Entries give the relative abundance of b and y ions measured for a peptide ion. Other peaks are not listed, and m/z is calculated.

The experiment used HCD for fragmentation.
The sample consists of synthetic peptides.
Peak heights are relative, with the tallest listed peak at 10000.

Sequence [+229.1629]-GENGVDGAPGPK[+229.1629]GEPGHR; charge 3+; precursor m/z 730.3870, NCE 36
175.119 6265 y1
287.192 533 b1
312.178 533 y2
416.234 1466 b2
466.252 9067 y4
530.277 933 b3
553.817 1466 y8++
587.299 1600 b4
630.854 8936 y10++
652.316 1067 y6
666.373 933 y11++
686.367 3333 b5
694.883 10000 y12++
752.397 533 y13++
769.422 800 b12++
797.933 667 b13++
801.394 9067 b6
830.442 667 y15++
858.415 3333 b7
862.454 5864 b14++
887.463 800 y16++
929.453 5732 b8
939.492 533 b16++
1008.021 2666 b17++
1083.527 667 b10
1106.627 800 y8
1163.648 1067 y9
1260.701 2134 y10
1388.760 400 y12

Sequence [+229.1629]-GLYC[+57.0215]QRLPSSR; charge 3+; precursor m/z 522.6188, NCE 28
175.119 6201 y1
223.622 2100 y4++
262.151 500 y2
280.164 800 y5++
287.192 400 b1
349.183 600 y3
358.214 500 y6++
400.276 2400 b2
422.243 1200 y7++
446.236 9199 y4
502.259 300 y8++
504.268 10000 b6++
559.320 6099 y5
560.810 6001 b7++
563.339 6299 b3
583.790 1100 y9++
640.332 600 y10++
652.853 3799 b9++
696.369 7798 b10++
723.370 1600 b4

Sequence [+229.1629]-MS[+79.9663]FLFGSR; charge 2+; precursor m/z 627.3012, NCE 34
175.119 8799 y1
319.172 3501 y3
361.211 7598 b1
466.241 7700 y4
579.325 5498 y5
726.393 10000 y6
788.362 4399 b4
935.430 3601 b5

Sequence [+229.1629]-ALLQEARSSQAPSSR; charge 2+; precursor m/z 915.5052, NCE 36
175.119 10000 y1
262.151 1428 y2
301.207 9287 b1
414.291 10000 b2
446.236 5713 y4
517.273 3572 y5
523.771 2856 y10++
527.375 5713 b3
645.331 1428 y6
655.434 5713 b4
657.372 714 b10++
692.891 2142 b11++
732.363 2142 y7
765.405 1428 y14++
784.477 6431 b5
784.933 1428 b13++
819.396 5713 y8
828.449 5000 b14++
855.514 1428 b6
1011.615 1428 b7
1046.534 2142 y10
1303.635 1428 y12
1313.737 1428 b10
1384.775 2856 b11
1655.891 2856 b14

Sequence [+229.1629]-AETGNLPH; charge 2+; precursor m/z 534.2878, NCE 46
156.077 8999 y1
253.130 2800 y2
301.207 2200 b1
430.250 3701 b2
531.298 2600 b3
588.319 6299 b4
702.362 10000 b5
815.446 300 b6

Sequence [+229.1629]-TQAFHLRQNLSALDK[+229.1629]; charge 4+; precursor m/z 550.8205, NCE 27
302.697 1562 y3++
376.276 4375 y1
407.724 625 b5++
442.581 2188 b9+++
480.275 3438 b10+++
491.303 10000 y2
509.286 6562 b11+++
530.314 1250 b3
532.965 4688 b12+++
542.317 938 b7++
570.660 625 b13+++
604.387 4375 y3
609.002 1250 b14+++
663.367 3125 b9++
675.424 2188 y4
677.382 625 b4
693.917 625 y10++
719.909 1562 b10++
762.456 1875 y5
763.425 3125 b11++
798.944 5938 b12++

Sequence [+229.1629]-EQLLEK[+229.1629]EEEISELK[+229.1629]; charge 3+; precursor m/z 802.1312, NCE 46
359.213 8101 b1
376.276 5801 y1
487.271 10000 b2
489.360 2600 y2
600.355 6401 b3
618.402 800 y3
664.895 800 b7++
705.434 2300 y4
713.440 3401 b4
729.416 1200 b8++
793.938 1100 b9++
818.518 900 y5
842.482 3501 b5
947.561 600 y6
1076.604 400 y7
1205.646 300 y8

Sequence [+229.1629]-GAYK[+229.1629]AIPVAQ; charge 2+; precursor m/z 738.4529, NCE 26
147.076 300 y1
218.114 700 y2
287.192 100 b1
358.229 200 b2
414.235 4500 y4
475.297 1000 b5++
527.319 300 y5
531.839 10000 b6++
580.366 500 b7++
629.900 6699 b8++
665.418 9102 b9++
878.550 300 b4
949.587 1100 b5
955.614 100 y7
1062.671 6499 b6
1118.677 200 y8
1189.714 100 y9
1258.792 400 b8
1329.829 400 b9

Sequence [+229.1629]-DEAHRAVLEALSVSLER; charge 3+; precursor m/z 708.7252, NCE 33
175.119 10000 y1
345.197 3000 b1
419.722 3000 b5++
455.241 1000 b6++
474.240 2500 b2
504.278 1500 y4
504.775 1500 b7++
545.277 3000 b3
561.317 1000 b8++
603.346 1000 y5
625.838 4500 b9++
661.357 5000 b10++
682.336 1500 b4
690.378 3000 y6
717.899 3000 b11++
761.415 3999 b12++
790.449 1000 y14++
803.462 2500 y7
810.949 1000 b13++
825.968 2500 y15++
854.465 2500 b14++
874.499 3999 y8
890.489 3000 y16++
975.528 2000 b16++
1003.542 3000 y9
1116.626 3501 y10
1215.694 2000 y11
1286.731 2500 y12

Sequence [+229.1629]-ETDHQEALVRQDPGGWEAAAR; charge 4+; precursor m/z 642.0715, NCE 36
175.119 1400 y1
246.156 300 y2
317.193 500 y3
356.677 2400 b4++
359.213 400 b1
388.230 2200 y4
420.706 3401 b5++
457.728 500 y9++
460.260 300 b2
470.251 100 b10+++
485.227 2300 b6++
512.937 100 b11+++
517.273 1700 y5
520.746 1400 b7++
551.279 2700 b12+++
575.287 8198 b3
577.288 600 b8++
602.638 200 b14+++
621.645 200 b15+++
626.822 200 b9++
657.321 300 y12++
664.333 300 y18+++
703.352 500 y6
704.873 100 b10++
706.855 700 y13++
712.346 3701 b4
726.685 100 b17+++
760.374 700 y7
763.397 1100 y14++
768.902 100 b11++
798.916 3201 y15++
817.395 1000 y8
826.416 1600 b12++
840.405 100 b5
863.437 4399 y16++
903.453 200 b14++
914.448 10000 y9
927.466 1801 y17++
931.963 1100 b15++
1025.003 300 b16++
1029.475 200 y10
1157.533 200 y11

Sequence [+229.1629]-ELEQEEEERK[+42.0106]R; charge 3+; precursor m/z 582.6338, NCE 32
175.119 10000 y1
251.166 2600 y3++
315.688 3401 y4++
359.213 2300 b1
380.209 2100 y5++
444.730 3201 y6++
472.297 3501 b2
509.252 6499 y7++
573.281 800 y8++
601.339 4700 b3
729.398 2600 b4
786.391 1000 b10++
858.441 1600 b5
987.483 600 b6